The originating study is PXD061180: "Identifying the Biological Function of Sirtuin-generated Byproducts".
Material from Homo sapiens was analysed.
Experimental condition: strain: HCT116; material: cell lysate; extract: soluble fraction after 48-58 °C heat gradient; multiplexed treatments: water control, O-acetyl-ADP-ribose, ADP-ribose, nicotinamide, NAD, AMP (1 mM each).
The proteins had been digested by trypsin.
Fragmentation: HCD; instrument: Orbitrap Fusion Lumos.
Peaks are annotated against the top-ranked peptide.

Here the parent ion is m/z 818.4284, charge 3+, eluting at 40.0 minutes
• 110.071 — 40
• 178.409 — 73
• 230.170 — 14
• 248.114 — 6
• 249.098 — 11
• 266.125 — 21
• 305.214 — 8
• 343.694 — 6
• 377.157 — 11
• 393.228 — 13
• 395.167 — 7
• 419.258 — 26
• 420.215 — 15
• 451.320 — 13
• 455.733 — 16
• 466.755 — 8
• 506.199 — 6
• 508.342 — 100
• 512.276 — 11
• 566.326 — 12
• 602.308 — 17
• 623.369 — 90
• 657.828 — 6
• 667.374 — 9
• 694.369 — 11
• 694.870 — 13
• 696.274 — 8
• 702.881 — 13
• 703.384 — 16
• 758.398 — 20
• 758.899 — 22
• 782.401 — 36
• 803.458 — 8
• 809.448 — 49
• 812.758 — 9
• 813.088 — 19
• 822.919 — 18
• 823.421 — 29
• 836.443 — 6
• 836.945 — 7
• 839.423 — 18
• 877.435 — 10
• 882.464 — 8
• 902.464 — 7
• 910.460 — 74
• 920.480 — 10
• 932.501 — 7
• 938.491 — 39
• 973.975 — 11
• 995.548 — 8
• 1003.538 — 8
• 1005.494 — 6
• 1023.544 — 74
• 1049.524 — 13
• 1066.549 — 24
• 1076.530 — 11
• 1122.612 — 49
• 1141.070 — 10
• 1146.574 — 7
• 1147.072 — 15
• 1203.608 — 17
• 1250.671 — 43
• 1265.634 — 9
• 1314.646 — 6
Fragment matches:
  110.071 imm. H
  266.125 internal QH
  305.214 whole tag
  377.157 internal HQE-H2O
  395.167 internal HQE
  419.258 b1
  451.320 y1
  508.342 y2
  566.326 b2
  602.308 y7++
  623.369 y3
  657.828 y8-NH3++
  667.374 b3
  694.369 b10++
  694.870 b10++ 13C
  758.398 b11++
  758.899 b11++ 13C
  782.401 b4
  809.448 y4
  812.758 precursor-NH3+++
  813.088 precursor-NH3+++ 13C
  822.919 b12++
  823.421 b12++ 13C
  836.443 y12++
  836.945 y12++ 13C
  839.423 b5
  882.464 a6
  910.460 b6
  920.480 y5-H2O
  938.491 y5
  995.548 a7
  1023.544 b7
  1049.524 y6-NH3
  1066.549 y6
  1122.612 b8
  1203.608 y7
  1250.671 b9
  1314.646 y8-NH3
Plausible peptides: {"(+304.21)-NFTDGALVQHQEWDGK(+304.21)": "confident"}
Share of listed intensity explained: 75%
Bonds covered: 15 of 15
Measured neutral mass: 2452.263 Da
Peptide ends: one end was not made by the enzyme
Order taken from the database: none